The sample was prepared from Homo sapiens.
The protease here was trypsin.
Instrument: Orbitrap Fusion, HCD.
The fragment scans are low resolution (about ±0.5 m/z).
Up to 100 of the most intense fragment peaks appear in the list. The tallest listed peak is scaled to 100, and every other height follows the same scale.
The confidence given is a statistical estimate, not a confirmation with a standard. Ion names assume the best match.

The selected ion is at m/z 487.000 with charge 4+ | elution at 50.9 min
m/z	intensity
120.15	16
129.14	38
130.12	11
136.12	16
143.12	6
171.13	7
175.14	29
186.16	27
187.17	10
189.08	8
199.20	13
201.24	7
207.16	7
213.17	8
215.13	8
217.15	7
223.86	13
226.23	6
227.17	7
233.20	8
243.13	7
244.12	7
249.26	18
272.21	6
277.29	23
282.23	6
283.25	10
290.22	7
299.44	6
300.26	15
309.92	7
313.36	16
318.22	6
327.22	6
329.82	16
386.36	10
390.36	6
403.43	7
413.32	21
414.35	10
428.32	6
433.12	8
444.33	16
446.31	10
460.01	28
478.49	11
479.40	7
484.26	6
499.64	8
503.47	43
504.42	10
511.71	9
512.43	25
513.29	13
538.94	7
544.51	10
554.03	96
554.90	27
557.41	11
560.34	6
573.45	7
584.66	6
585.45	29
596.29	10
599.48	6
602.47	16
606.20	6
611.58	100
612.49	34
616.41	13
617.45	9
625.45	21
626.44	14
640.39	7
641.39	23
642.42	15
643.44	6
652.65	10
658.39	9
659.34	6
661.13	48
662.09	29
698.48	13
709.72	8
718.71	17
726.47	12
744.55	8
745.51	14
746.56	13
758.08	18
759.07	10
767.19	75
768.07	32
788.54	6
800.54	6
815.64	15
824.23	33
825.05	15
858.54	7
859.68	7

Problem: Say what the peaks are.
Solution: 120.15: Imm-F; 143.12: a2; 171.13: b2; 175.14: y1; 223.86: y3++; 282.23: b3-NH3; 290.22: y2; 299.44: b3; 313.36: b6++; 413.32: b4; 428.32: y3-H2O; 446.31: y3; 460.01: y7++; 503.47: y8++; 554.03: y9++; 611.58: y10++ or y16+++; 625.45: b6; 640.39: y5-H2O; 641.39: y5-NH3; 658.39: y5; 661.13: y11++; 718.71: y12++; 767.19: y13++; 824.23: y14++

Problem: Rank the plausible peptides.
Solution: LGKNPDVDTSFLPDRDR
Estimated probability: 0.99
Runners-up: -

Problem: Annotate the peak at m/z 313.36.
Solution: What appears at m/z 313.36 is b6++, namely the first 6 residues (LGKNPD), charge 2+.

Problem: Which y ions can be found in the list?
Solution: y1, y2, y3, y5, y7, y8, y9, y11, y12, y13 and y14.

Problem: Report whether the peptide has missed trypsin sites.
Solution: Uncut after K3 and R15; total 2.